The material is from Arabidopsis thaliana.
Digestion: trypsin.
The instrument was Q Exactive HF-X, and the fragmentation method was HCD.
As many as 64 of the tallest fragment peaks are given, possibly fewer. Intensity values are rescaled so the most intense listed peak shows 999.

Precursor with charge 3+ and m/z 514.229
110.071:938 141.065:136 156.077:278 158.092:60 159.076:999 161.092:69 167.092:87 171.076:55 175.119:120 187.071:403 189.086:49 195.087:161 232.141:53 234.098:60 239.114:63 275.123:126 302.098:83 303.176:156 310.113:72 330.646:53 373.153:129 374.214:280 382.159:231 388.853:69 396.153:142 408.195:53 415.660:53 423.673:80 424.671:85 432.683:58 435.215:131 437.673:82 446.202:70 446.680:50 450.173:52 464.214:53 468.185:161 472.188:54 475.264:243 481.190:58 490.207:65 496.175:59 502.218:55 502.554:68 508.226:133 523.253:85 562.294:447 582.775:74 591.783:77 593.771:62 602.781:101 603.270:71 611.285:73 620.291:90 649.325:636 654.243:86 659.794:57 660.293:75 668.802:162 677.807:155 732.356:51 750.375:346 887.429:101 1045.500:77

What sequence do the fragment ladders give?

Precursor neutral mass is 1539.665 Da (m/z 514.229, charge state 3+).

y ions in order from the C-terminus, measured from water plus a proton (19.018):
y1 175.119: +156.101 = R
y2 232.141: +57.022 = G
y3 303.176: +71.035 = A
y4 374.214: +71.038 = A
y5 475.264: +101.050 = T
y6 562.294: +87.030 = S
y7 649.325: +87.031 = S
y8 750.375: +101.050 = T
y9 887.429: +137.054 = H
y11 1045.500: +158.071 = a gap consistent with A + S, or G + T
Subtracting the last y ion from MH+: 495.17 = unidentified residues

b series read N-terminus first; origin at a proton (1.007):
b? 187.071: +186.064 = a gap consistent with W, or A + D, or E + G
b? 302.098: +115.027 = D
b? 496.175: +194.077 = a gap consistent with G + H
b? 654.243: +158.068 = a gap consistent with A + S, or G + T

Reading, N- to C-terminus: [186.064 Da]D[194.077 Da][158.068 Da]HTSSTAAGR (unresolved stretches are given as masses).

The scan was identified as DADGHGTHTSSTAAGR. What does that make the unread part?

186.064: DA, 186.064 by calculation
194.077: GH, 194.080 by calculation
158.068: GT, 158.069 by calculation
Total: 1539.666 Da calculated, 1539.665 Da from the precursor.

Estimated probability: 99%
Marked peaks: 159.076 is a2, 110.071 is immonium H, 649.325 is y7, 562.294 is y6, 187.071 is b2, 750.375 is y8, 374.214 is y4, 475.264 is y5, 668.802 is y14-H2O^2+, 195.087 is internal-GH, 468.185 is a5, 303.176 is y3, 677.807 is y14^2+, 396.153 is b8^2+, 508.226 is prec-H2O^3+, 435.215 is y9-H2O^2+, 175.119 is y1, 887.429 is y9, 620.291 is y13^2+, 167.092 is internal-GH-CO, 654.243 is b7, 523.253 is y11^2+, 302.098 is b3, 437.673 is b9-H2O^2+, 591.783 is y12^2+, 1045.500 is y11, 582.775 is y12-H2O^2+, 611.285 is y13-H2O^2+, 310.113 is internal-DGH, 161.092 is internal-TS-CO, 239.114 is internal-TH, 158.092 is y1-NH3, 496.175 is b5, 481.190 is b10-H2O^2+, 171.076 is internal-TS-H2O, 232.141 is y2, 732.356 is y8-H2O, 446.680 is b9^2+, 189.086 is internal-TS